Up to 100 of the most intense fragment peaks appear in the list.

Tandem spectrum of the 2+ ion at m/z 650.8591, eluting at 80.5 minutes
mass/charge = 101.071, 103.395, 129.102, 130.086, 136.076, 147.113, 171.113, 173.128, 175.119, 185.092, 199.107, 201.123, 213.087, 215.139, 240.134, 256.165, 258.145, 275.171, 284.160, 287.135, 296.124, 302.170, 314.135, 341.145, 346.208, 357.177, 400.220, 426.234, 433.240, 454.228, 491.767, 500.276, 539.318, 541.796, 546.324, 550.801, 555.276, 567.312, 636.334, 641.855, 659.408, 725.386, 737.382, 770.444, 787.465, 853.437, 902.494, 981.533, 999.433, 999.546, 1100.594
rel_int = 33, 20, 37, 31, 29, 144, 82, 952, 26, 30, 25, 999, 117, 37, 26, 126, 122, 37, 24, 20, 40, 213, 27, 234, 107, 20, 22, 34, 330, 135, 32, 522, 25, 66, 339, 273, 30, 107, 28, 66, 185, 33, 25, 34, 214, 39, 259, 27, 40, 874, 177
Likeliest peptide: SLTPDQILSAQK
Match probability: 0.99
Lower-ranked matches: -
PTMs: none | Chemical formula: C56H97N15O20 | Share of listed intensity explained: 94% | Cleavages seen: 10 of 11
Peaks accounted for: 201.123 b2 | 173.128 a2 | 999.546 y9 | 500.276 y9(2+) | 546.324 y5 | 433.240 y4 | 550.801 y10(2+) | 902.494 y8 | 341.145 int PDQ | 787.465 y7 | 302.170 b3 | 659.408 y6 | 1100.594 y10 | 147.113 y1 | 454.228 int PDQI | 258.145 y2-NH3 | 213.087 int PD | 567.312 int PDQIL | 346.208 y3 | 171.113 int TP-CO | 641.855 parent-H2O(2+) | 541.796 y10-H2O(2+) | 296.124 int TPD-H2O | 275.171 y2 | 215.139 int LT | 129.102 y1-H2O | 770.444 y7-NH3 | 101.071 immonium Q | 491.767 y9-NH3(2+) | 130.086 y1-NH3 | 185.092 int PD-CO | 314.135 int TPD | 981.533 y9-H2O | 199.107 int TP | 737.382 b7-H2O | 284.160 b3-H2O | 400.220 int LSAQ | 357.177 int DQI | 287.135 int SAQ

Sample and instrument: Enzymatic digestion was performed using trypsin. MS instrument: Q Exactive HF.